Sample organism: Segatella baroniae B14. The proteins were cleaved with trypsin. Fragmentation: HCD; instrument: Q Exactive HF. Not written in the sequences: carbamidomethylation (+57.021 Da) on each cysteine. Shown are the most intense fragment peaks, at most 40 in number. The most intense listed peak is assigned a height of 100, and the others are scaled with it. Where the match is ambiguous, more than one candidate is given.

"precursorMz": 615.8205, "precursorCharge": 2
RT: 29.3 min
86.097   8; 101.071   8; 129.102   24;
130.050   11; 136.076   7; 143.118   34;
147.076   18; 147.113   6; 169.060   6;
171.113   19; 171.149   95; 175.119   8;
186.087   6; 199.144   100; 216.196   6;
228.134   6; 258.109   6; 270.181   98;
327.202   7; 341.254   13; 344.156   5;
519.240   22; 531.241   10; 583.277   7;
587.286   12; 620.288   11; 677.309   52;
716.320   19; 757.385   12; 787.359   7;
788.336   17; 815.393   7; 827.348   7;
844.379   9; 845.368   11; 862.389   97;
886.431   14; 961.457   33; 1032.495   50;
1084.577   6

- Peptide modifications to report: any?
  Nope.

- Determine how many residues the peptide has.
  It has 12 residues.

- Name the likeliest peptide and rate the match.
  {"VVAVGQGTKDEQ": "confident, 99%"}

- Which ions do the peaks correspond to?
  {"Imm-Q": 101.07, "y1-NH3": 130.05, "internal VA-CO": 143.12, "y1": 147.08, "internal VA": 171.11, "a2": 171.15, "internal GQ": 186.09, "b2": 199.14, "internal AVG": 228.13, "y2-H2O": 258.11, "b3": 270.18, "internal VAVG": 327.20, "internal GQGT": 344.16, "y4": 519.24, "y5": 620.29, "y6": 677.31, "y7-H2O": 787.36, "y7-NH3": 788.34, "y8-H2O": 844.38, "y8-NH3": 845.37, "y8": 862.39, "y9": 961.46, "y10": 1032.50}

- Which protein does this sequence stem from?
  Co-chaperonin GroES (groS, D8DZI5), residues 39 to 50.

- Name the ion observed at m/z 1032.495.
  m/z 1032.495 is assigned as y10, that is, the last 10 residues (AVGQGTKDEQ), charge 1+.